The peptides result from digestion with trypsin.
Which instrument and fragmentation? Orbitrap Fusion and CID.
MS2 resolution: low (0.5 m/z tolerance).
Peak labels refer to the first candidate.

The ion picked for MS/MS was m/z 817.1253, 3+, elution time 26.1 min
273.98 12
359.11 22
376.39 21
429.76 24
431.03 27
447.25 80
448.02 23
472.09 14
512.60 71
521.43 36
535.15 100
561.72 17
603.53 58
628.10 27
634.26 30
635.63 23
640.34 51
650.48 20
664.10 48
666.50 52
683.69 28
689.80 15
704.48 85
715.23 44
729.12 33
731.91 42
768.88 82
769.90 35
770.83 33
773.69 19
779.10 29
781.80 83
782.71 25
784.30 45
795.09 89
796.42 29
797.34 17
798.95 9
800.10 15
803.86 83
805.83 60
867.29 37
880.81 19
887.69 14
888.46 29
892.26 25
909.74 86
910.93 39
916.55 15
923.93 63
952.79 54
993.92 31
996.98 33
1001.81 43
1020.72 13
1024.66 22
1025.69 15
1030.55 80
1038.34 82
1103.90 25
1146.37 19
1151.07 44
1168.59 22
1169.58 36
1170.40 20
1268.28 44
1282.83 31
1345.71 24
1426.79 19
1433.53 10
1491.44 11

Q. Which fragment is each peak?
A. {"273.98": "y_3++", "376.39": "y_1", "447.25": "y_2", "603.53": "y_4", "634.26": "y_11++", "635.63": "b_16+++", "781.80": "b_12++", "796.42": "b_5", "797.34": "b_5 isotope", "867.29": "b_14++", "887.69": "y_7", "909.74": "b_6", "910.93": "b_6 isotope", "923.93": "b_15++", "952.79": "b_16++", "996.98": "y_17++", "1024.66": "y_8", "1025.69": "y_8 isotope", "1168.59": "y_10"}

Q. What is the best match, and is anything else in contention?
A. [TMT6plex]-INMAHLC[Carbamidomethyl]IVGSHAVNGVAK[TMT6plex]
How sure: secure